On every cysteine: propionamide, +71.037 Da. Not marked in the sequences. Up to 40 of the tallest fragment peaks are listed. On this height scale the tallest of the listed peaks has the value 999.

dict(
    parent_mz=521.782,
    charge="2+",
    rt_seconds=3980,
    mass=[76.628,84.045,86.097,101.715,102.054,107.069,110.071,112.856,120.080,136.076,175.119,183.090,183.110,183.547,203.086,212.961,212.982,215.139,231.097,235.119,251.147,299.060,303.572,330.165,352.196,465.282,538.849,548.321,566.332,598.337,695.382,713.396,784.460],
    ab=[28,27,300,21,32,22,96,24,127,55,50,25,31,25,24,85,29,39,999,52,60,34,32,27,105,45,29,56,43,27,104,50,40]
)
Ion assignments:
231.097 → y2 +PD
330.165 → y3 +V
215.139 → b2 +TI
352.196 → b3 +H
465.282 → b4 +L
566.332 → b5 +T
713.396 → b6 +F
548.321 → b5-18
695.382 → b6-18
86.097 → imm(L/I)
110.071 → imm(H)
120.080 → imm(F)
Best hit: TIHLTFVPD - 99%
Molecular formula: C49H75N11O14 | Cleavages seen: 6 of 8 | Species: Bos taurus | Precursor neutral mass: 1041.549 Da | Termini: one end was not made by the enzyme | Order not shown by the fragments: T1-I2, P8-D9

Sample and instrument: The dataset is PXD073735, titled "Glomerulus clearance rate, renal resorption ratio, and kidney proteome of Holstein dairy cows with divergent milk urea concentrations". Organism: Bos taurus. Experimental condition: strain: German Holstein; material: kidney cortex and medulla; medium: total mixed ration, 15% crude protein. Protein cleavage by trypsin. Spectrometer: Q Exactive HF.